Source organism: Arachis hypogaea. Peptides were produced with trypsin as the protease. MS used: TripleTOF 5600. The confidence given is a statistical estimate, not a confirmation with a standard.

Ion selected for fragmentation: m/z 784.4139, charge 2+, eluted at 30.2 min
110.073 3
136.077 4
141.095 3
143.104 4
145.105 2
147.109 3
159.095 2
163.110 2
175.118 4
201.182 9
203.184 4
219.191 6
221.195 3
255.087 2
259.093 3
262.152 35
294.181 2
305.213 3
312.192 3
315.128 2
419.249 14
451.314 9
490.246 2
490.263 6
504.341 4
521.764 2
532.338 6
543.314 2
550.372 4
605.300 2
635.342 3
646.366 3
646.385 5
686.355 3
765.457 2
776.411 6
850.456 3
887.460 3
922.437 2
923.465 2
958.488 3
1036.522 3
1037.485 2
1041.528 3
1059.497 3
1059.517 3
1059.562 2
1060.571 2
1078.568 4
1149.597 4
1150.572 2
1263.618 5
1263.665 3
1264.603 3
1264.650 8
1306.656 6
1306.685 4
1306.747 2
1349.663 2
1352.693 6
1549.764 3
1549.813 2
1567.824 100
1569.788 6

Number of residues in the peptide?
It has 11 residues.

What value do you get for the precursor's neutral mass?
Multiplying (m/z − 1.00728) by 2 gives a neutral mass of 1566.813 Da.

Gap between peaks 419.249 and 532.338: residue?
Gap: 113.089 | Match: leucine or isoleucine (L/I) | Residue mass: 113.084

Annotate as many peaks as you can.
175.118 [y1 +R]; 262.152 [y2 +S]; 490.263 [y4 +LD]; 605.300 [y5 +D]; 1036.522 [y9]; 1149.597 [y10 +L]; 419.249 [b1 +[iTRAQ8plex]-N]; 532.338 [b2 +L]; 646.385 [b3 +N]; 850.456 [b5 +FG]; 1078.568 [b7 +ID]; 1306.685 [b9 +LD]; 776.411 [b4-NH3]; 1060.571 [b7-H2O]; 504.341 [a2]; 305.213 [intact tag]

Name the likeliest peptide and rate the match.
[iTRAQ8plex]-NLNFGIDLDSR
Match confidence: confident

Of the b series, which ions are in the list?
b1, b2, b3, b5, b7 and b9.

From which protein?
ABC transporter domain-containing protein (Ahy_A09g046760, A0A445BQQ8), residues 518 to 528; the same sequence is also encoded elsewhere (other genes: 1).

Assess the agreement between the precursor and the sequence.
The error is -11.2 ppm, given a calculated m/z of 784.4227.

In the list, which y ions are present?
y1, y2, y4, y5, y9 and y10.